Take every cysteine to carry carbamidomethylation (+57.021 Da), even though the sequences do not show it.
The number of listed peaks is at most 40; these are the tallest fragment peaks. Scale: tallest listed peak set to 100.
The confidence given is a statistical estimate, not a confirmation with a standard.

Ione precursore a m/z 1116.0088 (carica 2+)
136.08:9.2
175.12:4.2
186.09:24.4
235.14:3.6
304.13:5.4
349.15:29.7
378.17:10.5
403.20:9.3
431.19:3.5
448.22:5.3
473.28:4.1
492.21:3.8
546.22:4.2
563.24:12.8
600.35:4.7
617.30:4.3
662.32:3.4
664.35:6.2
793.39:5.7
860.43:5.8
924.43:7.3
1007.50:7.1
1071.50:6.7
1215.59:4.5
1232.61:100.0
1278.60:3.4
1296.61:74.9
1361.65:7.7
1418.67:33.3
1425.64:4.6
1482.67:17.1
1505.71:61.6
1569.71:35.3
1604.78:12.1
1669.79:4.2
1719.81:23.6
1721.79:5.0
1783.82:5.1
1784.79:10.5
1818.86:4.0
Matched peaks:
Y immonium 136.08
y1+ 175.12
b2+ 186.09
b3+ 349.15
internal YVD 378.17
b4-NH3+ 431.19
b4+ 448.22
internal NYVD 492.21
b5-NH3+ 546.22
b5+ 563.24
y5-CH4SO+ 600.35
b6+ 662.32
y5+ 664.35
y6+ 793.39
y7-CH4SO+ 860.43
y7+ 924.43
y8-CH4SO+ 1007.50
y8+ 1071.50
y10-CH4SO+ 1232.61
y10-H2O+ 1278.60
y10+ 1296.61
y11-CH4SO+ 1361.65
y12-CH4SO+ 1418.67
y12+ 1482.67
y13-CH4SO+ 1505.71
y13+ 1569.71
y14-CH4SO+ 1604.78
y15-CH4SO+ 1719.81
y15+ 1783.82
y16-CH4SO+ 1818.86
Call: ANYVDVSGEPQFMETM[Oxidation]QLR
ID confidence: 0.99
Mass error: -0.2 ppm; Intensity explained: 91%; Bond coverage: 12 of 18; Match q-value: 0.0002; Source protein: Saccharopine dehydrogenase-like oxidoreductase (LOC113496382, A0A7E5VSQ4); Species: Trichoplusia ni; Order not shown by the fragments: A1-N2, G8-E9, P10-Q11, T15-L18

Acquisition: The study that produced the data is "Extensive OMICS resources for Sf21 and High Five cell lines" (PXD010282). Organisms in this study: Spodoptera frugiperda and Trichoplusia ni. Recorded for this sample: strain: High Five; material: cells; extract: tryptic peptides, high pH reversed-phase prefractionated; method: MaxQuant Andromeda peak list, HCD FTMS. Digestion: trypsin. Processing: isotope clusters collapsed and converted to charge 1; other peaks left as measured.